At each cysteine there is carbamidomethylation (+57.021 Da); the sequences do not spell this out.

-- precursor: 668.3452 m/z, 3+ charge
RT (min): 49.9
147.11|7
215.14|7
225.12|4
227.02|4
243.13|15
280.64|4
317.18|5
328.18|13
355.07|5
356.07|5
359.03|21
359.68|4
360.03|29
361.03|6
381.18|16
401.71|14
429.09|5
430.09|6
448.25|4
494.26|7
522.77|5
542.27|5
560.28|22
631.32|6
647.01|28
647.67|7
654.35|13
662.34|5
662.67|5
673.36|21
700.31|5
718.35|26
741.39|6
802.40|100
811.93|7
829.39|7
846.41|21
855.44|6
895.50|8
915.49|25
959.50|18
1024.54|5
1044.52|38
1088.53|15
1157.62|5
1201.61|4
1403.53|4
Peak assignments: y1 +K = 147.11, y3 +SM[+15.9949] = 381.18, y4 +L = 494.26, y5 +H = 631.32, y6 +S = 718.35, y6 2+ = 359.68, y7 +Q = 846.41, y8 +L = 959.50, y9 +E = 1088.53, y10 +I = 1201.61, b5 = 560.28, b5 2+ = 280.64, b6 +L = 673.36, b7 +E = 802.40, b7 2+ = 401.71, b8 +I = 915.49, b9 +E = 1044.52, b9 2+ = 522.77, b10 +L = 1157.62, b14 2+ = 811.93, b15 2+ +S = 855.44, y3-CH4SO = 317.18, y7-NH3 = 829.39, y8-CH4SO = 895.50, y9-CH4SO = 1024.54, b5-H2O = 542.27, b6-H2O 2+ = 328.18, precursor-CH4SO 3+ = 647.01, precursor-H2O 3+ = 662.34, precursor-NH3 3+ = 662.67, internal LE-CO = 215.14, internal LE-H2O = 225.12, internal LE = 243.13
Proposed peptides:
1. RTSQSLEIELQSHLSM[+15.9949]K: 0.99
Modified residues: oxidation on M16 | Monoisotopic mass: 2002.0153 Da | Precursor mass error: -0.8 ppm | Matched intensity: 80% | Cleavages seen: 12 of 16 | Protein's organism: Homo sapiens

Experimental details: The material is from Homo sapiens. Experimental condition: material: colon mucosal biopsy (sigmoid colon); clinical group: healthy; treatment: formalin-fixed paraffin-embedded; time: 30 min at room temperature before stabilization; method: label-free nanoLC-MS/MS, Q Exactive Plus, positive HCD. The protein sample was treated with trypsin for digestion. Ion dissociation was performed by HCD.